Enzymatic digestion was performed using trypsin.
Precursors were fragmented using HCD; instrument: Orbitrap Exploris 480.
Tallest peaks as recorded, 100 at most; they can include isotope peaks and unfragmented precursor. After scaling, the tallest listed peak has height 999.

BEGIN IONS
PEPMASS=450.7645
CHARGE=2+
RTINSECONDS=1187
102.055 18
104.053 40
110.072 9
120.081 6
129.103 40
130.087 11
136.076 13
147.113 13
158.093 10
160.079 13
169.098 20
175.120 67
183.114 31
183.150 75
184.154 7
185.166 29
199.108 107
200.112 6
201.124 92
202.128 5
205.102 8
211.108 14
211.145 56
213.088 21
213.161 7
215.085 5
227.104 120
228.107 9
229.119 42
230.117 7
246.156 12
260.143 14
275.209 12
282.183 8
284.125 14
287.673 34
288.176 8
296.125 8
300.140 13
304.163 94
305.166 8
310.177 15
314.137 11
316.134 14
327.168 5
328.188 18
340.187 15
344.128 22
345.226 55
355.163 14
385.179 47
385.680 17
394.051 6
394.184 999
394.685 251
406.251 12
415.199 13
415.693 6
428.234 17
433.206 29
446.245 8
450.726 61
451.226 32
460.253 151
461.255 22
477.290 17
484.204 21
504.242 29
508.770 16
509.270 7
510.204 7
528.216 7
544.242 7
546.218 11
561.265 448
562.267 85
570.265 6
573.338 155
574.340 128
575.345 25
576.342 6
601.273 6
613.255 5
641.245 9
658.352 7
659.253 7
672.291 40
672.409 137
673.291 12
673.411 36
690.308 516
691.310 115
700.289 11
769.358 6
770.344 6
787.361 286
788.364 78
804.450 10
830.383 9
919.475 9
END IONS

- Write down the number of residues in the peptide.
  A total of 8 residues.

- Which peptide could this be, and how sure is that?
  EVVIDVAR
Confidence: 99%

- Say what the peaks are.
  102.06  a1
158.09  y1-NH3
175.12  y1
201.12  a2
202.13  a2 M+1
211.11  b2-H2O
229.12  b2
246.16  y2
310.18  b3-H2O
328.19  b3
345.23  y3
460.25  y4
461.26  y4 M+1
573.34  y5
672.41  y6
Probable co-eluting peptide: MTTPDMVPAMKK [z=3] - y1 147.11, y2 275.21, y3 406.25, y4 477.29, y5 574.34, y6 673.41, y7 804.45, y8 919.48